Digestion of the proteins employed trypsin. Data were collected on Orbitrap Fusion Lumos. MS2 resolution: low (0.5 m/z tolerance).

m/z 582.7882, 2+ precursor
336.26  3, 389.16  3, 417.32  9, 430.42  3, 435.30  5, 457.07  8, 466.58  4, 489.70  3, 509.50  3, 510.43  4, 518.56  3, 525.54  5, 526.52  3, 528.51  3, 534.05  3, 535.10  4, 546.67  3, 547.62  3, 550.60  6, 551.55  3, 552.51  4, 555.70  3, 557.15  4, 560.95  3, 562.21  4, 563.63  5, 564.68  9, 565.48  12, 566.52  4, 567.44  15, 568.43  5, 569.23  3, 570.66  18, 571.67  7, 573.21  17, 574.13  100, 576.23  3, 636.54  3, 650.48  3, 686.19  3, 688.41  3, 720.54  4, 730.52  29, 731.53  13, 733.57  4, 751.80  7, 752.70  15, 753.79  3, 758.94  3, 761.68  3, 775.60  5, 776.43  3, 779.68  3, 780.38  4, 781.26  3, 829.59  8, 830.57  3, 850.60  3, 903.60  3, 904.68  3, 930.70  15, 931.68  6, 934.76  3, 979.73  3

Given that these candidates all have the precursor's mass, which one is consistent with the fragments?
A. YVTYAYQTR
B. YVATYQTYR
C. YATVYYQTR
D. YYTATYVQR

C - YATVYYQTR. Tally of matched b and y ions: 2 for A, 3 for B, 7 for C and 1 for D.

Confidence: 0.99
Fragment ions:
- 336.26: b3
- 417.32: b4-H2O
- 435.30: b4
- 457.07: y7-H2O++
- 567.44: y4
- 568.43: y4 isotope
- 574.13: precursor-H2O++
- 730.52: y5
- 731.53: y5 isotope
- 829.59: y6
- 830.57: y6 isotope
- 930.70: y7
- 931.68: y7 isotope